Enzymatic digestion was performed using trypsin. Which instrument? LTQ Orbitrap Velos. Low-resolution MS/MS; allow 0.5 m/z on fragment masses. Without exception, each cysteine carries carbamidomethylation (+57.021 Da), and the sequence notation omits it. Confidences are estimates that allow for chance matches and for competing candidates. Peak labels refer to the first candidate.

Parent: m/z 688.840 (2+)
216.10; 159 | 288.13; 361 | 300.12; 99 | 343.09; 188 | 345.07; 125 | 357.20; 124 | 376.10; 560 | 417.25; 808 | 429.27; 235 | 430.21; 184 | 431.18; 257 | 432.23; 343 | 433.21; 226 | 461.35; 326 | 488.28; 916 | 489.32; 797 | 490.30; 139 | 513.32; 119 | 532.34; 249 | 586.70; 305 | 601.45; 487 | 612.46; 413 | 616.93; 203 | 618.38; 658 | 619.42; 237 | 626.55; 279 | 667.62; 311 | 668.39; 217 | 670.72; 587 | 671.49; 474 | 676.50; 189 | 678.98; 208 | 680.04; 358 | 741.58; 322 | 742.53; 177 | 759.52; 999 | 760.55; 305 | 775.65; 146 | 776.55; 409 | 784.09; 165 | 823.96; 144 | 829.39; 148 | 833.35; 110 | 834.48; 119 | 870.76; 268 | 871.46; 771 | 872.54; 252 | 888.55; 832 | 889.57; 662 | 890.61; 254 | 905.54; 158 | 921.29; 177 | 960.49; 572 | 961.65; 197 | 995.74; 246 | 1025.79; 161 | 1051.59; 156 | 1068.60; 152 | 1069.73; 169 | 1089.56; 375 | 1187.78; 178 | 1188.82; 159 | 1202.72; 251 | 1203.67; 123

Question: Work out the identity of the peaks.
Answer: 288.13 [y2], 376.10 [b3], 417.25 [y3], 488.28 [y4], 601.45 [y5], 618.38 [b5], 619.42 [b5 13C], 680.04 [precursor-H2O²⁺], 759.52 [y7], 760.55 [y7 13C], 776.55 [b7], 871.46 [b8-H2O or y8-NH3], 888.55 [y8], 960.49 [b9], 961.65 [b9 13C], 1089.56 [b10], 1187.78 [y11], 1188.82 [y11 13C], 1202.72 [b11], 1203.67 [b11 13C]

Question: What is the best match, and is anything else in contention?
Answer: [Acetyl]-M[Oxidation]EGLEGTLAELR, firm, 99%

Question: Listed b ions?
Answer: b3, b5, b7, b9, b10 and b11.